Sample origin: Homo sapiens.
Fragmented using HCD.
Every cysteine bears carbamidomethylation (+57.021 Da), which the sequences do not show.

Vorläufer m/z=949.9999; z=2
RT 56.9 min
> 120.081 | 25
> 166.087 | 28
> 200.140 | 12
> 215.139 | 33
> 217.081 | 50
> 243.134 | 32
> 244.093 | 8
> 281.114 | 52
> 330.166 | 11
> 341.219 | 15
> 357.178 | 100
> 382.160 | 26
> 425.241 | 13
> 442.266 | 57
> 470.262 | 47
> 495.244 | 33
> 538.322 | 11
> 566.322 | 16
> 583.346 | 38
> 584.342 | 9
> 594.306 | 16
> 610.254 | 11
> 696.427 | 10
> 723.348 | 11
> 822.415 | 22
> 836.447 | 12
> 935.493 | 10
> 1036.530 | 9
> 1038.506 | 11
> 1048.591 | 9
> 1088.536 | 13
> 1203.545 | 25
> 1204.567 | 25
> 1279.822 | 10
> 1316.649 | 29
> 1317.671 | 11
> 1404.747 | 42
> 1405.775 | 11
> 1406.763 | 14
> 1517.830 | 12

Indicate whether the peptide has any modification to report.
None to report.

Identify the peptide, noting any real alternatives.
LENILLDSNGHVVLTDF - confident

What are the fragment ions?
{"immonium F": 120.081, "y_1+": 166.087, "a_2+": 215.139, "int(TD)": 217.081, "b_2+": 243.134, "int(EN)": 244.093, "y_2+": 281.114, "int(LTD)": 330.166, "int(NIL)": 341.219, "b_3+": 357.178, "y_3+": 382.160, "a_4+": 442.266, "b_4+": 470.262, "y_4+": 495.244, "b_5-NH3+": 566.322, "b_5+": 583.346, "y_5+": 594.306, "b_6+": 696.427, "y_10+": 1088.536, "y_12+": 1316.649, "b_13+": 1404.747, "b_14+": 1517.830}